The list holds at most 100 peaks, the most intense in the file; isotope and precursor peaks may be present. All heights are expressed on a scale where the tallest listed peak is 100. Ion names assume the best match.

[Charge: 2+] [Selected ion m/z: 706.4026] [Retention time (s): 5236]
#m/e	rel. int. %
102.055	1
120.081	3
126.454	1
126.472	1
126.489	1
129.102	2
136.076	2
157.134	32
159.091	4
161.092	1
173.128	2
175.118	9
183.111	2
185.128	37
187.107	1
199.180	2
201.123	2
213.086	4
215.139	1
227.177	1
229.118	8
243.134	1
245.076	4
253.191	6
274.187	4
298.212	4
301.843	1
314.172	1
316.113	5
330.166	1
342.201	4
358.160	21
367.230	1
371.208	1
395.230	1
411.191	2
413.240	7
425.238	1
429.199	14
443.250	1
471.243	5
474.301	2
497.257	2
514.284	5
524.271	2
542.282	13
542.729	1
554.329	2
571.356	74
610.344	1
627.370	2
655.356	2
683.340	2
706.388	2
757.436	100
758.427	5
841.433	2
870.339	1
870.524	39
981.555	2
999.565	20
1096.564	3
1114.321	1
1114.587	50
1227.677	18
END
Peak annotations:
175.118: y1 +R
274.187: y2 +V
474.301: y4 +TV
571.356: y5 +P
757.436: y6 +W
870.524: y7 +I
999.565: y8 +E
1114.587: y9 +D
1227.677: y10 +L
185.128: b2 +AL
298.212: b3 +L
413.240: b4 +D
542.282: b5 +E
554.329: y5-NH3
981.555: y8-H2O
395.230: b4-H2O
524.271: b5-H2O
157.134: a2
514.284: a5
173.128: internal TV-CO
183.111: internal TV-H2O
199.180: internal LL-CO
201.123: internal TV
215.139: internal EI-CO
227.177: internal LL
229.118: internal LD
243.134: internal EI
245.076: internal DE
342.201: internal LLD
358.160: internal LDE
471.243: internal LLDE
102.055: immonium E
159.091: immonium W
First choice: ALLDEIWPTVVR
Est. probability: 99%
PTMs: none
Intensity explained: 87%
Bonds covered: 9 of 11
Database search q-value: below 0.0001
Neutral mass: 1410.791 Da
Order not fixed by the main ion series: A1-L2, T9-V10

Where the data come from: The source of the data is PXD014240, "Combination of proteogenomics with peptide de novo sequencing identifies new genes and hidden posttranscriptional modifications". The sample was prepared from Sordaria macrospora. Sample details: strain: R19027 (wild type); genotype: wild type; genome: PRJNA391581; material: mycelium; time: 7 days; medium: BMM liquid medium; method: trypsin digestion, pH 8. Protease for the digest: trypsin.